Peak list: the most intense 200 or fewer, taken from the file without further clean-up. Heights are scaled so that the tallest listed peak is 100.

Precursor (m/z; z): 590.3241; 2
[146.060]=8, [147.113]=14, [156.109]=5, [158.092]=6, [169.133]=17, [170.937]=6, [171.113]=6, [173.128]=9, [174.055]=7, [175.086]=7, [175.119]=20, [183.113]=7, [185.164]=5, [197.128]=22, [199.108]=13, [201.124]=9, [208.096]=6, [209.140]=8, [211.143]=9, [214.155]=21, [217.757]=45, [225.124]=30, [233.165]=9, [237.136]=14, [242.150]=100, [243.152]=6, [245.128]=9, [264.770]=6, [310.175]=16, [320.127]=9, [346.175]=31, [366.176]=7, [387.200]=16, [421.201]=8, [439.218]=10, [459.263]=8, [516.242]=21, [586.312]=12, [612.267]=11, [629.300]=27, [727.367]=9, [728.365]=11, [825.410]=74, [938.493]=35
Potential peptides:
1. LQLPVW[+3.9949]EYK - 0.90
Mass error: +0.1 ppm | Intensity explained: 62% | Protein match: ATP-dependent RNA helicase DHX15 (DHX15, O43143) | Protein positions: 135-143 | Neutral mass: 1178.634 Da | Residues whose order the peaks leave open: L1-Q2
Identified fragments:
147.113 y(1)
310.175 y(2)
439.218 y(3)
629.300 y(4)
728.365 y(5)
825.410 y(6)
938.493 y(7)
242.150 b(2)
421.201 y(3)-18
612.267 y(4)-17
225.124 b(2)-17
214.155 a(2)
169.133 internal PV-28
197.128 internal PV
211.143 internal LP
387.200 internal PVW[+3.9949]
516.242 internal PVW[+3.9949]E
243.152 b(2) isotope

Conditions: The sample derives from Homo sapiens. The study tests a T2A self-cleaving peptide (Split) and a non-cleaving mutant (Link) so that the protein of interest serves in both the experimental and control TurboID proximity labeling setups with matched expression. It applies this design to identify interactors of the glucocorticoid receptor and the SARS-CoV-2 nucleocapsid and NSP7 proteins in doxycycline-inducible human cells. Recorded for this sample: material: cells; extract: streptavidin pull-down of biotinylated proteins. Peptides were produced with trypsin as the protease. MS/MS acquired on Q Exactive HF. Where isotope peaks gave a fragment's charge, it was converted to its singly charged m/z.